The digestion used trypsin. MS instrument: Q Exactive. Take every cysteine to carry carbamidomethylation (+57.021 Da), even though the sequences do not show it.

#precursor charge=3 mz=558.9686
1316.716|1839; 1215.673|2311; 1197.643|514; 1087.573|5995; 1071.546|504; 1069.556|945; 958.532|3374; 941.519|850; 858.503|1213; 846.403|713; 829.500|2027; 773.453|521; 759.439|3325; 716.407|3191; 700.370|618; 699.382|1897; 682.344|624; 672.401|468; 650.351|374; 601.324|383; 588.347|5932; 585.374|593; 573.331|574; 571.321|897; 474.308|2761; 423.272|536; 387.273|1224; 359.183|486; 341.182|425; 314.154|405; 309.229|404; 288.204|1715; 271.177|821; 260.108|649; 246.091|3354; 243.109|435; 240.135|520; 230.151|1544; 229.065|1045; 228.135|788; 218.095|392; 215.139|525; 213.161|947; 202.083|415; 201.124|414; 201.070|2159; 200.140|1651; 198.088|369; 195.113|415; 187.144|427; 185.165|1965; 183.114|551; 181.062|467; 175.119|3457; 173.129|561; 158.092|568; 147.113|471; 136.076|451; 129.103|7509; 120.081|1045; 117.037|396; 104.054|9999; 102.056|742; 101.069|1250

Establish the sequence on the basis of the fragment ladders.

The precursor, m/z 558.9686 with charge state 3+, has neutral mass 1673.884 Da.

y ladder from the C-terminus, baseline water + proton = 19.018:
y1 175.119: +156.101 = R
y2 288.204: +113.085 = L/I
y3 387.273: +99.069 = V
y4 474.308: +87.035 = S
y5 588.347: +114.039 = N
y6 716.407: +128.060 = Q
y8 958.532: +242.125 = a gap that may be E + L/I, or K + N (this step gives no order)
y9 1087.573: +129.041 = E
y10 1215.673: +128.100 = K
y11 1316.716: +101.043 = T
From the last y ion to the intact peptide (MH+): 358.18 = a stretch that the mass alone does not identify

Here is the b series, read from the N-terminus and starting from a proton (1.007):
b2 246.091: +245.084 = a gap that may be M + N (this step gives no order)
b 846.403: +600.312 = a stretch that the mass alone does not identify

Between the cleavages of b 246.091 and y 1316.716, by the precursor mass: 113.09 = L/I
Between the cleavages of b 846.403 and y 958.532, by the precursor mass: 129.04 = E
Between the cleavages of b 846.403 and y 716.407, by the precursor mass: 113.09 = L/I

Putting the steps together: [gap 245.084]LTKEELQNSVLR. This is not a full sequence. Any L could be I.

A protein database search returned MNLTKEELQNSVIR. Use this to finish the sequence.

- MN: calculated 245.083, observed 245.084
The whole peptide comes to 1673.877 Da, against 1673.884 measured.

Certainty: confident
Marked peaks: 104.054 (imm M), 1087.573 (y9), 588.347 (y5), 175.119 (y1), 958.532 (y8), 246.091 (b2), 716.407 (y6), 474.308 (y4), 1215.673 (y10), 185.165 (int VI-CO), 699.382 (y6-NH3), 1316.716 (y11), 288.204 (y2), 200.140 (int NL-CO), 230.151 (int TK), 387.273 (y3), 229.065 (b2-NH3), 213.161 (int VI), 1069.556 (y9-H2O), 571.321 (y5-NH3), 271.177 (y2-NH3), 228.135 (int NL), 102.056 (imm E), 846.403 (b7), 158.092 (y1-NH3), 215.139 (int LT), 359.183 (b6^2), 243.109 (int QN), 187.144 (int LT-CO), 202.083 (int NS), 218.095 (a2), 650.351 (y11-NH3^2)